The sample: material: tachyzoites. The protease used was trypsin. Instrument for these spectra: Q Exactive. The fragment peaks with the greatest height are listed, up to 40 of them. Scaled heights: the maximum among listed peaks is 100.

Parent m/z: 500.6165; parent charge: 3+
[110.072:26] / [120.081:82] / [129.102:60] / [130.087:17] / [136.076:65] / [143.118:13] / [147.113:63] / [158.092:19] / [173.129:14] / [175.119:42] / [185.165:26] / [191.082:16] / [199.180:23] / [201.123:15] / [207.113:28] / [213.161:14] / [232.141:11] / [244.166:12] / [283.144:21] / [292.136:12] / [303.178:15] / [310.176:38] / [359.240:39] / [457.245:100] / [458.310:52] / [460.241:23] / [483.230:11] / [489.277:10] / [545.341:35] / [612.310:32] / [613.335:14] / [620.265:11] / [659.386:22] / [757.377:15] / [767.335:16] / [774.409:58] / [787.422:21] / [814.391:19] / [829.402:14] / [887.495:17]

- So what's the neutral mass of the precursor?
  In daltons, 1498.828, from (m/z − 1.00728) × 3.

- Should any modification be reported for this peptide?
  Yes. To report: deamidation on N7.

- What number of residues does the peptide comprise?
  It has 13 residues.

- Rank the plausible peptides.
  KFHSLLN[Deamidated]NSVALR [good, 95%]

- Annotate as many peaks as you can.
  110.072 imm H, 120.081 imm F, 158.092 y1-NH3, 175.119 y1, 359.240 y3, 458.310 y4, 483.230 b4-NH3, 545.341 y5, 659.386 y6, 757.377 y7-NH3, 774.409 y7, 887.495 y8

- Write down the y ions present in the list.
  y1, y3, y4, y5, y6, y7 and y8.

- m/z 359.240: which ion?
  It is y3 at m/z 359.240: the last 3 residues (ALR), charge 1+.

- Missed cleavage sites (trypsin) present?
  1: after K1.